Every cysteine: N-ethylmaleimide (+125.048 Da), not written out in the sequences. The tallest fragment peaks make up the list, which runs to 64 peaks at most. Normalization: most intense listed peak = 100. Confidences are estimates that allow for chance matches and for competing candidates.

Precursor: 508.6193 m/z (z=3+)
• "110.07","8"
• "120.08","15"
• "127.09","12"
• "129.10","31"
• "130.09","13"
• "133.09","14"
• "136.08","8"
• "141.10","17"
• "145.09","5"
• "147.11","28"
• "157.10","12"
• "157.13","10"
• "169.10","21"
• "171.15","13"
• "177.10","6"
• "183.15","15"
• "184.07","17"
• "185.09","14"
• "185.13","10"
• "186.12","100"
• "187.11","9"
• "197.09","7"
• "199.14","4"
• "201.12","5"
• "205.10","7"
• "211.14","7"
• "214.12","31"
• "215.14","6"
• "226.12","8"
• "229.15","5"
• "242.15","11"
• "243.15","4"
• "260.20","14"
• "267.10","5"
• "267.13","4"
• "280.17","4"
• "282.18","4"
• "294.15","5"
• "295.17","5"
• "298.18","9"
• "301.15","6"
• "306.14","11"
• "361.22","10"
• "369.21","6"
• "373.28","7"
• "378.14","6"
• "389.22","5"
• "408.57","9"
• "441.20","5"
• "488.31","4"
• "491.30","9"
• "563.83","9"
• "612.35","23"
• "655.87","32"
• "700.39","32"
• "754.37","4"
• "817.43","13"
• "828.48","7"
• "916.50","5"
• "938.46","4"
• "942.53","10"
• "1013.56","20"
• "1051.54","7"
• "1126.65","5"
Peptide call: NVSPIANKPDDIIK [confident]
Modifications: none
Formula: C67H114N18O22
Theoretical neutral mass: 1522.8355 Da
Precursor error: +0.4 ppm
Bonds covered: 11 of 13
From protein: Leucine aminopeptidase 1 (lap-1, P34629)
Location: 308-321
Residues whose order the peaks leave open: N1-V2, P9-D10
Fragment ions: 186.12 (a2), 655.87 (y12++), 700.39 (y6), 129.10 (y1-H2O), 214.12 (b2), 147.11 (y1), 612.35 (y11++), 169.10 (internal VS-H2O), 1013.56 (y9), 183.15 (internal PI-CO), 260.20 (y2), 185.09 (internal SP), 130.09 (y1-NH3), 157.10 (internal SP-CO), 157.13 (internal IA-CO), 942.53 (y8), 185.13 (internal IA), 408.57 (y11+++), 187.11 (internal VS), 298.18 (internal SPI), 563.83 (y10++), 211.14 (internal PI), 197.09 (b2-NH3), 373.28 (y3), 828.48 (y7), 369.21 (internal SPIA), 301.15 (b3), 441.20 (internal PDDI), 1126.65 (y10), 282.18 (internal PIA), 488.31 (y4), 280.17 (internal SPI-H2O), 243.15 (internal NK)

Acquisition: Sample origin: Caenorhabditis elegans. Conditions of this sample: material: whole worms; genotype: wild type; time: day 5 of adulthood; extract: diGly (K-ε-GG) peptide enrichment; treatment: vector RNAi (control). Protein digestion was performed with trypsin. The mass spectrometer used was Q Exactive HF, with HCD as the fragmentation method.